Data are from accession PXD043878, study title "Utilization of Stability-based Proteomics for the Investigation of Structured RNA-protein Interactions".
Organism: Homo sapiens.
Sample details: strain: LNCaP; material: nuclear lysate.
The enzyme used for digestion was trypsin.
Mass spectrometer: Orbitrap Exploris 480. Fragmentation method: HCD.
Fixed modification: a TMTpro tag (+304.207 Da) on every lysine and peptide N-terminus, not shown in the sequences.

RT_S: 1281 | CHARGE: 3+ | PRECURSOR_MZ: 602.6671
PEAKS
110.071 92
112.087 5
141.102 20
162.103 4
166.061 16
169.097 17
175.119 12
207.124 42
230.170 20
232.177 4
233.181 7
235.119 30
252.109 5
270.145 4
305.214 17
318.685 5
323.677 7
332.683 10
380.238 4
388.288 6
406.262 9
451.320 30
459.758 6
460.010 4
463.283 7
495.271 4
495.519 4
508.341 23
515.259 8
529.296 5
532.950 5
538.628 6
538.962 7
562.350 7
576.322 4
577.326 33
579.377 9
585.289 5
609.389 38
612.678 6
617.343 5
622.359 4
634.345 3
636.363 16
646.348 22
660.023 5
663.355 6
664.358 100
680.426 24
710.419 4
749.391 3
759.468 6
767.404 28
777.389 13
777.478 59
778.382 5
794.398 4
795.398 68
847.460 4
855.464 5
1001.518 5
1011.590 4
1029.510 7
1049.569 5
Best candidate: TGNSMPHPATGK
Estimated confidence: 99%
Not ruled out: n/a
Modifications: only the fixed ones
Bonds covered: 10 of 11
Stretches of unproven order: P6-H7
Interpreted peaks: 664.36 b4, 110.07 H immonium, 795.40 b5, 777.48 y5, 207.12 PH-CO internal, 609.39 y3, 577.33 b3, 235.12 PH internal, 451.32 y1, 767.40 a5, 680.43 y4, 508.34 y2, 646.35 b4-H2O, 141.10 PA-CO internal, 169.10 PA internal, 305.21 intact tag, 636.36 a4, 777.39 b5-H2O, 406.26 b1, 515.26 b7++, 1029.51 b7, 463.28 b2, 759.47 y5-H2O, 663.36 y10-H2O++, 1001.52 a7, 380.24 y5-H2O++, 270.15 PAT internal, 1011.59 y7